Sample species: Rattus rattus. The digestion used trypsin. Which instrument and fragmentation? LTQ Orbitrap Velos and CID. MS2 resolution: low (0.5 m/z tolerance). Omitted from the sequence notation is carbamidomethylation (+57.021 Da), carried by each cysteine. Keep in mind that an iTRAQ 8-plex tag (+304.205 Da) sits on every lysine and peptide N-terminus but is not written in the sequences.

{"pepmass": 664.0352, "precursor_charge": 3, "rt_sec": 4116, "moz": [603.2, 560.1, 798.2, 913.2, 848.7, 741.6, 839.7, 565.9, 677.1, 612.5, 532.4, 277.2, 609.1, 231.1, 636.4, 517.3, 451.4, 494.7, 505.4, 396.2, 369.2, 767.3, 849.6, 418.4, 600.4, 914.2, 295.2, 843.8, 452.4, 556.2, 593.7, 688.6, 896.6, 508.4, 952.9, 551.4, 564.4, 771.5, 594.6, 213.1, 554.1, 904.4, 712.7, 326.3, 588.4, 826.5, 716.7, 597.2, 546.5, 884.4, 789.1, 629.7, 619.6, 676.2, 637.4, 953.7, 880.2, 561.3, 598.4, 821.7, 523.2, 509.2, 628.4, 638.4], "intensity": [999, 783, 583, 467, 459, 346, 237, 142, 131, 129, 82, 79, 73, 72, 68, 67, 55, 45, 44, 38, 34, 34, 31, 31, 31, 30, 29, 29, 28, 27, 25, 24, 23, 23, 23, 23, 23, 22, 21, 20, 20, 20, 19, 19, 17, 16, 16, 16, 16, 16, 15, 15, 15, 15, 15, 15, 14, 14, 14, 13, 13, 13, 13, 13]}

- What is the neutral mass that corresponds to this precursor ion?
  1989.084 Da, from (m/z − 1.00728) × 3.

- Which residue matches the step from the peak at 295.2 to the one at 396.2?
  Here the gap is 101.0, a match for threonine (T) with its residue mass of 101.0.

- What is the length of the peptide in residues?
  13 residues long.

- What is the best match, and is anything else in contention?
  #1 KSGGATIEELTEF	very strong

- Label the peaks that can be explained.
  y2-18 at 277.2; y2 at 295.2; b1^2 at 369.2; y3 at 396.2; b5^2 at 505.4; b7^2 at 612.5; b8^2 at 677.1; b9^2 at 741.6; y6 at 767.3; b10^2 at 798.2; b11-18^2 at 839.7; b11^2 at 848.7; b12^2 at 913.2